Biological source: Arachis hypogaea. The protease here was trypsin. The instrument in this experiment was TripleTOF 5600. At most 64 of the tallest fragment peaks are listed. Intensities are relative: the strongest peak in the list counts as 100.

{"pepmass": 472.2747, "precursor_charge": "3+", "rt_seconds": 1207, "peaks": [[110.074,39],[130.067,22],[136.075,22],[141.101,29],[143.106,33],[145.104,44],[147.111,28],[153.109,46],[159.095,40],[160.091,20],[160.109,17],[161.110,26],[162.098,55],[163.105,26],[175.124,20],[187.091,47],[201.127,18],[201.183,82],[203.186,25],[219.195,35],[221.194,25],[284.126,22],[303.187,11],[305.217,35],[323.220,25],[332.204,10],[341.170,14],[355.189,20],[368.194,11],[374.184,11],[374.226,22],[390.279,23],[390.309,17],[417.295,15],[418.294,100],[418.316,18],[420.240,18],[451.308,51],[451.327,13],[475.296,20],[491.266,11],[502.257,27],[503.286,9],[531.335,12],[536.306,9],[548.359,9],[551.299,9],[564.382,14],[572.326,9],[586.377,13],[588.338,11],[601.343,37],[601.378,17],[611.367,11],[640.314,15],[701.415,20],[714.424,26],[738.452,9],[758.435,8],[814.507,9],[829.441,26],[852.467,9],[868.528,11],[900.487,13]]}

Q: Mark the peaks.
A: 601.343 is y5, 714.424 is y6, 829.441 is y7, 900.487 is y8, 418.294 is b1, 586.377 is b3, 701.415 is b4, 814.507 is b5, 390.309 is a1

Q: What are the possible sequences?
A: [iTRAQ8plex]-LPAN[Deamidated]LVQAQR, 95%

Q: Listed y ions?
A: y5, y6, y7 and y8.